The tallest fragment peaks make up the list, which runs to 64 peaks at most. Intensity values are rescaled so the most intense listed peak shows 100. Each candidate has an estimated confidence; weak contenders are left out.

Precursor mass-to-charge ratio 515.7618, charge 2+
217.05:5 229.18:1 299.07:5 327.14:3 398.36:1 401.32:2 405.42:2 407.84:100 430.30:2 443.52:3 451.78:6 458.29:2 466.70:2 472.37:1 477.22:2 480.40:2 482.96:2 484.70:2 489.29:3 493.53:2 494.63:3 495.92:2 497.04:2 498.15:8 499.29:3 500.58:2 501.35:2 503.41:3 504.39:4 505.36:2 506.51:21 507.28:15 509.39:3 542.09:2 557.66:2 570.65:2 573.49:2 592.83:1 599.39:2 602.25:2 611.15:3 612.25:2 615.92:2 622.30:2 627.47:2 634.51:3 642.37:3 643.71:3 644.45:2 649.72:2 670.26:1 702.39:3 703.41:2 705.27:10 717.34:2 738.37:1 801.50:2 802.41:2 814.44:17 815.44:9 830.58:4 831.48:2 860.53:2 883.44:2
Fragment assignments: 489.29 y4, 602.25 y5 +L, 814.44 y7 +PD, 407.84 y7²⁺, 217.05 b2 +TD, 611.15 b6-H2O, 506.51 precursor-H2O²⁺, 815.44 y7+i
Suggested sequence: TDPDLSNLR [probable]
Chemical formula: C42H71N13O17
Calculated monoisotopic mass: 1029.5091 Da
Cleavages seen: 3 of 8
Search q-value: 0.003
Taxon: Ceratopteris richardii
Order taken from the database: T1-D2, P3-D4, S6-R9

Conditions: organism=Ceratopteris richardii. Frozen fronds powdered, extracted in Tris/NaCl/NP40 buffer, fractionated by SEC (BioSep SEC-s4000), SP3 bead digestion with trypsin, C18 desalting, Orbitrap Fusion data-dependent CID, 75 min gradient. Experimental condition: run type: fraction series; material: frond extract; extract: native extract, size exclusion chromatography. Proteins were digested with trypsin. Data acquired on Orbitrap Fusion. Fragment m/z values are accurate only to about 0.5.